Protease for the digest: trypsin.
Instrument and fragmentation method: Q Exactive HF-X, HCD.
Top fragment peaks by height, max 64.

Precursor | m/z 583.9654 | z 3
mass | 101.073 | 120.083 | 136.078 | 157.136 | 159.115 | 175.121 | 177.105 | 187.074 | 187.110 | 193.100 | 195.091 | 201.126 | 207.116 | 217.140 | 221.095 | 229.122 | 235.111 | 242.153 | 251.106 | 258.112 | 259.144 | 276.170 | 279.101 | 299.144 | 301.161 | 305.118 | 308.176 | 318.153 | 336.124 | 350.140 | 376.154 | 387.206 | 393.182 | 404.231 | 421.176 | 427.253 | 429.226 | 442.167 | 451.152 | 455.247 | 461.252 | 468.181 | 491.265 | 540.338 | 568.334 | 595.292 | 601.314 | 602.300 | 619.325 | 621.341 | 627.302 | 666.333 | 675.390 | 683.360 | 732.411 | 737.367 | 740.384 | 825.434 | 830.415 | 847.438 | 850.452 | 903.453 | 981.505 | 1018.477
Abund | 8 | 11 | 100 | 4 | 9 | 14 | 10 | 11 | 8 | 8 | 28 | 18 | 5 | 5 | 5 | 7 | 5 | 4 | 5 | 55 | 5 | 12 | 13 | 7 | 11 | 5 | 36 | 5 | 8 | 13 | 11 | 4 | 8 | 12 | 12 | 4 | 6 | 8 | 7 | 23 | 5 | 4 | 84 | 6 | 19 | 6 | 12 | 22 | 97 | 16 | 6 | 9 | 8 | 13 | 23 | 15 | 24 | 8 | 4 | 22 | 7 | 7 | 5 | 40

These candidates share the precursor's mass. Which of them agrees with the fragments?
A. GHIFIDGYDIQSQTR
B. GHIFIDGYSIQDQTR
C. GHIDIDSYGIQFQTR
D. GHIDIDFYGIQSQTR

A
b and y ions matched in the spectrum: 15 for A, 11 for B, 5 for C and 9 for D.

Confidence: high, 99%
Peak identities: [(101.073, "imm(Q)"), (120.083, "imm(F)"), (136.078, "imm(Y)"), (175.121, "y1"), (193.100, "int. GY-CO"), (195.091, "b2"), (201.126, "int. ID-CO"), (221.095, "int. GY"), (229.122, "int. ID"), (242.153, "int. IQ"), (251.106, "int. YD-CO"), (259.144, "y2-NH3"), (276.170, "y2"), (279.101, "int. YD"), (301.161, "y5-H2O++"), (308.176, "b3"), (336.124, "int. DGY"), (387.206, "y3-NH3"), (404.231, "y3"), (427.253, "a4"), (451.152, "int. DGYD"), (455.247, "b4"), (491.265, "y4"), (540.338, "a5"), (568.334, "b5"), (601.314, "y5-H2O"), (602.300, "y5-NH3"), (619.325, "y5"), (683.360, "b6"), (732.411, "y6"), (740.384, "b7"), (830.415, "y7-NH3"), (847.438, "y7"), (903.453, "b8"), (1018.477, "b9")]
Probable co-eluting peptide: SVMLAAGDTFR/2 at m/z 584.30, with b2 187.110, b3 318.153, y5 595.292, y6 666.333, y7 737.367, y8 850.452